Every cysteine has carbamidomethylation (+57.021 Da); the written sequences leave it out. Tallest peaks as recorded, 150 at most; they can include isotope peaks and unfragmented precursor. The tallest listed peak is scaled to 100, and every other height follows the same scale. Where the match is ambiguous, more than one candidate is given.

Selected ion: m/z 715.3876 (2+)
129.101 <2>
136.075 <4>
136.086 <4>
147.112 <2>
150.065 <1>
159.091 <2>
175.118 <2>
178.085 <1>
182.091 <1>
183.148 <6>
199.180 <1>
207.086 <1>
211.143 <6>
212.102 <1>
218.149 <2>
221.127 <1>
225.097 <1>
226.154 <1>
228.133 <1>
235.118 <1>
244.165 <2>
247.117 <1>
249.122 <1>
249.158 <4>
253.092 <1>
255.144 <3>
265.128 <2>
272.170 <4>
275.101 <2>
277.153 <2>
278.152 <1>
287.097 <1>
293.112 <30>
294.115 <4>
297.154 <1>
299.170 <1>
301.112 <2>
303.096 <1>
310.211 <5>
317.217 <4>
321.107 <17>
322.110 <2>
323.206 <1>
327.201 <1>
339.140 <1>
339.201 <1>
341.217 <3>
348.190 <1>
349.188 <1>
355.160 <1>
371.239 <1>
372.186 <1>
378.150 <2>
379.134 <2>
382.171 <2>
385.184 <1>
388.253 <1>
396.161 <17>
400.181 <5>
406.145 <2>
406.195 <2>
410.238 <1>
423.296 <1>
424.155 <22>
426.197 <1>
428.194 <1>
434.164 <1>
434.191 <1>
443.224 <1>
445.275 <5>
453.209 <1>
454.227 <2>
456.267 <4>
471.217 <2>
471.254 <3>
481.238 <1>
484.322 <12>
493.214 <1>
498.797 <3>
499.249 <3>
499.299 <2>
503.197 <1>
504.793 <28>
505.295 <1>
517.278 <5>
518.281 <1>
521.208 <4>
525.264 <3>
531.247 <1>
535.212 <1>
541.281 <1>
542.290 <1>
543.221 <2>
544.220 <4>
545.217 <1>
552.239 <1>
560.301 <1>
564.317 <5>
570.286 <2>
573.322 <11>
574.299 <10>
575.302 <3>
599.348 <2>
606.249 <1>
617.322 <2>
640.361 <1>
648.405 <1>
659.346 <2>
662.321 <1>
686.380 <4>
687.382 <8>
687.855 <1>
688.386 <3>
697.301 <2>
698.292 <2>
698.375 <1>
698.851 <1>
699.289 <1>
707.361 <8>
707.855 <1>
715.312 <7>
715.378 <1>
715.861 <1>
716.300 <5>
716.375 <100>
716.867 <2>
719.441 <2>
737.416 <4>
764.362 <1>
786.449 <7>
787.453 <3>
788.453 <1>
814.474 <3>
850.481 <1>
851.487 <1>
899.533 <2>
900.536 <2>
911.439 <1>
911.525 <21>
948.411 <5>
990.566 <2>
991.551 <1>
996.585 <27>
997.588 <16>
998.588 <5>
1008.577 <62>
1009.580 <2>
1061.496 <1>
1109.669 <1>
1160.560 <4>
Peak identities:
mz,ion
147.11,y1 +K
278.15,y2 +M
349.19,y3 +A
517.28,y5 +PA
574.30,y6 +G
687.38,y7 +L
786.45,y8 +V
899.53,y9 +L
996.59,y10 +P
498.80,y10 2+
1109.67,y11 +L
321.11,b2 +[Acetyl]-DY
434.19,b3 +L
531.25,b4 +P
129.10,y1-H2O
303.10,b2-H2O
293.11,a2
406.20,a3
297.15,internal-GPAA
310.21,internal-PLV
339.20,internal-LGPA
423.30,internal-LPLV
136.08,Imm-Y
294.12,a2 iso1
322.11,b2 iso1
499.30,y10 2+ iso1
518.28,y5 iso1
575.30,y6 iso1
688.39,y7 iso1
787.45,y8 iso1
788.45,y8 iso2
900.54,y9 iso1
997.59,y10 iso1
998.59,y10 iso2
Best match: [Acetyl]-DYLPLVLGPAAMK
Confidence in the match: likely, 80%
Neutral mass: 1428.761 Da

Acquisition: Sample from Mus musculus. Recorded for this sample: material: neutrophils; treatment: fMLP; bait GST-Rac1-G15A; extract: GST-Rac1-G15A pull-down, high-pH reversed-phase fractions. The digest was prepared with trypsin. The measurements used Orbitrap Fusion Lumos as the mass spectrometer and HCD for fragmentation.